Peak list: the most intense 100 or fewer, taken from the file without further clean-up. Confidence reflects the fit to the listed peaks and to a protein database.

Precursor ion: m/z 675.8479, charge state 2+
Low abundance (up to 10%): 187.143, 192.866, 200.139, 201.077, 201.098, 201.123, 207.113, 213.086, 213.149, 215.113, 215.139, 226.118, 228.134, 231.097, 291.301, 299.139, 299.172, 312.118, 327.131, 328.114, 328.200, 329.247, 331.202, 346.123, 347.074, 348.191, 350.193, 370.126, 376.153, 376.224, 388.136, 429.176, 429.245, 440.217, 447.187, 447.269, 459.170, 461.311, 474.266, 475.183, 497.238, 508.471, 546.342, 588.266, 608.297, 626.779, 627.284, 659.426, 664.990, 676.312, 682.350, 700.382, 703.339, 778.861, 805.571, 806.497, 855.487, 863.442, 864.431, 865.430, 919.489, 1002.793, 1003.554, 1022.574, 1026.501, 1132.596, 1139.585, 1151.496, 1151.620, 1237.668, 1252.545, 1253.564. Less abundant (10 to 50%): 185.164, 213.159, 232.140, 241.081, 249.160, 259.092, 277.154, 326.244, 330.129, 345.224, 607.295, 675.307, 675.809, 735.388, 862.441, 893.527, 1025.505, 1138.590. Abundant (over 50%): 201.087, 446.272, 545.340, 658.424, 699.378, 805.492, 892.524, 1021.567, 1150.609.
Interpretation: AEEESFLVTLGR
Match confidence: very strong
Alternatives: none
Modified residues: none; Chemical formula: C59H95N15O21; Theoretical neutral mass: 1349.6827 Da; Precursor error: -1.1 ppm; Matched intensity: 57%; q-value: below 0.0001; Species: Chlorobaculum tepidum; Measured neutral mass: 1349.681 Da; Stretches of unproven order: A1-E2, G11-R12
Peak labels: 232.140 = y2, 345.224 = y3, 446.272 = y4, 545.340 = y5, 658.424 = y6, 805.492 = y7, 892.524 = y8, 1021.567 = y9, 1150.609 = y10, 201.087 = b2, 330.129 = b3, 459.170 = b4, 215.113 = y2-NH3, 328.200 = y3-NH3, 429.245 = y4-NH3, 1003.554 = y9-H2O, 1132.596 = y10-H2O, 312.118 = b3-H2O, 187.143 = int. TL-CO, 201.123 = int. VT, 215.139 = int. TL, 231.097 = int. EE-CO, 241.081 = int. EE-H2O, 259.092 = int. EE, 328.114 = int. EES-H2O, 346.123 = int. EES, 348.191 = int. SFL, 370.126 = int. EEE-H2O, 388.136 = int. EEE, 546.342 = y5 isotope, 659.426 = y6 isotope, 806.497 = y7 isotope, 893.527 = y8 isotope, 1022.574 = y9 isotope, 1151.620 = y10 isotope
Probably co-isolated: LVLYYPQEIGR [z=2] - 213.159 = b2, 326.244 = b3, 474.266 = y4, 699.378 = y6, 862.441 = y7, 1025.505 = y8, 1138.590 = y9

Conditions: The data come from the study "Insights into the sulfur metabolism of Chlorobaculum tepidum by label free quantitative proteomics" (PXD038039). Sampled organism(s): Chlorobaculum tepidum TLS. Experimental condition: material: whole cell lysate; time: 40 hours post incubation. Protease used: trypsin. Note that fragmentation was by HCD.